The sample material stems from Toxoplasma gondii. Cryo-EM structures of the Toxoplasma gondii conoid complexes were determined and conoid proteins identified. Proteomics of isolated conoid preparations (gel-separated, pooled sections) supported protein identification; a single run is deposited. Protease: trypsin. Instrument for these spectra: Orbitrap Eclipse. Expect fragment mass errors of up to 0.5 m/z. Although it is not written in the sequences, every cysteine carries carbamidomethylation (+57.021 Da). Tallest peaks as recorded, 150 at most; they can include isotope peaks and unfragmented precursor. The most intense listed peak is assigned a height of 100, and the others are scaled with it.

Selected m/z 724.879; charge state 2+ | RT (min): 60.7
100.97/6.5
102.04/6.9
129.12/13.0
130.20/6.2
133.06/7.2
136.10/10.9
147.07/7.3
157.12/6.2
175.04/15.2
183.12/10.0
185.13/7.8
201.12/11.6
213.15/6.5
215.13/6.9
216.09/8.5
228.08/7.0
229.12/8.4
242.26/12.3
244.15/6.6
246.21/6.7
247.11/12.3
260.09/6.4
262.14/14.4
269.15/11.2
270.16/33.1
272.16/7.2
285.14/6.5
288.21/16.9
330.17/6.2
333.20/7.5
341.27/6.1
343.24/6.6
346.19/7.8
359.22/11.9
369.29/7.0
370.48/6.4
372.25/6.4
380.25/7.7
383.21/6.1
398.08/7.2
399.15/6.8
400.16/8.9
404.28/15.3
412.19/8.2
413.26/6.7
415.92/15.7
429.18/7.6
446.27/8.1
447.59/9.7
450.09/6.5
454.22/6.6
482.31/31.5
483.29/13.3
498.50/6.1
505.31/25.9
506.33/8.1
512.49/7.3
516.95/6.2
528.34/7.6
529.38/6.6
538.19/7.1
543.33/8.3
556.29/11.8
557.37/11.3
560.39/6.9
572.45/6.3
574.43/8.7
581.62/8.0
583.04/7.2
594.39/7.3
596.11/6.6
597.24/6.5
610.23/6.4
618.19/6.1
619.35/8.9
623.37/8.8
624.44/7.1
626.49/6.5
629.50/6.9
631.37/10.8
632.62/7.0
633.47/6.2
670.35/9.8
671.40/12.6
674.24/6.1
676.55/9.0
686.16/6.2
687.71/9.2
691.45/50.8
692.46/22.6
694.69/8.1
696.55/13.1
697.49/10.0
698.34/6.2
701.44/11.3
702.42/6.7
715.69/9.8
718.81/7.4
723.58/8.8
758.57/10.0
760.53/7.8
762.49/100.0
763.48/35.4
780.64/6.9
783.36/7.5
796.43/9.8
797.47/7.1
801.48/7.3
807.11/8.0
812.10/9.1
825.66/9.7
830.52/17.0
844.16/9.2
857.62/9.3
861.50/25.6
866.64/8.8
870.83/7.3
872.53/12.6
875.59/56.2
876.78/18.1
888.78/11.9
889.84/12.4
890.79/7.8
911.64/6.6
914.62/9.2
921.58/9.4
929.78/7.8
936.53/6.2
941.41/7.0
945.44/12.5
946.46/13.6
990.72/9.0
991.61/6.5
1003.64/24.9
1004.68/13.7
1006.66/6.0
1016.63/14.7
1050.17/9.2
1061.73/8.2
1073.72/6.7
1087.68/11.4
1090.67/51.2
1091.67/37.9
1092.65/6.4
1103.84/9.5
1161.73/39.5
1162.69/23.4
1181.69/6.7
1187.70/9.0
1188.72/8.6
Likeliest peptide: SSIASQIAWTAASR, almost certain, 99%
Mods: none
Formula: C62H101N19O21
Theoretical neutral mass: 1447.7419 Da
Share of listed intensity explained: 39%
Cleavages seen: 10 of 13
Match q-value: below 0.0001
Protein: Cytosolic Fe-S cluster assembly factor NUBP1 homolog (TGME49_280730, A0A125YQ56)
Location: 177-190
Protein's organism: Toxoplasma gondii
Fragment matches:
- 262.14: y2
- 333.20: y3
- 404.28: y4
- 505.31: y5
- 691.45: y6
- 762.49: y7
- 875.59: y8
- 1003.64: y9
- 1090.67: y10
- 1161.73: y11
- 288.21: b3
- 359.22: b4
- 446.27: b5
- 574.43: b6
- 758.57: b8
- 1187.70: b12
- 270.16: b3-H2O
- 341.27: b4-H2O
- 556.29: b6-H2O
- 147.07: a2
- 175.04: b2 or y1
- 506.33: y5 M+1
- 692.46: y6 M+1
- 763.48: y7 M+1
- 876.78: y8 M+1
- 1004.68: y9 M+1
- 1091.67: y10 M+1
- 1162.69: y11 M+1